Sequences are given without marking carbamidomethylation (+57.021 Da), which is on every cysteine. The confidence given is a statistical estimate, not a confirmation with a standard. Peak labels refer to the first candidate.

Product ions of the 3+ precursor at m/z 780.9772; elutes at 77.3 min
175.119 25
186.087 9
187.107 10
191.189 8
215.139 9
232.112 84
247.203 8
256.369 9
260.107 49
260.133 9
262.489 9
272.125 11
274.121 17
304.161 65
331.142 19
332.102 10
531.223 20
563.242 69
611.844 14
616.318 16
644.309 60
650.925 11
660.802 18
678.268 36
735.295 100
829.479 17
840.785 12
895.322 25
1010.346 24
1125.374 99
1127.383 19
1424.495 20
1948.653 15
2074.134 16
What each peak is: {"175.12": "y1", "304.16": "y2", "563.24": "y5", "678.27": "y6", "735.30": "y7", "895.32": "y8", "1010.35": "y9", "1125.37": "y10", "1424.50": "y13", "260.11": "b2", "331.14": "b3", "531.22": "b5", "644.31": "b6", "232.11": "a2", "186.09": "int. GQ", "272.13": "int. AEA", "274.12": "int. LC", "332.10": "int. CNG"}
Likeliest peptide: CVAEALLCNGQDDCGDGSDER - near certain, 99%
Mods: only the fixed ones
Formula: C88H141N29O40S3
Mass error: +1.9 ppm
Backbone bonds with an ion: 13 of 20
From protein: Prolow-density lipoprotein receptor-related protein 1 (Lrp1, Q91ZX7)
Species: Mus musculus
Order not fixed by the main ion series: C1-V2, E4-A5, L7-C8, N9-Q11, G17-D19

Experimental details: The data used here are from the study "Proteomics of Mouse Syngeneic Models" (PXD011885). Organism(s): Mus musculus. The sample: strain: EMT6; tumor type: breast cancer; extract: membrane-enriched fraction. Enzyme used for proteolysis: trypsin. Instrument: Q Exactive, HCD.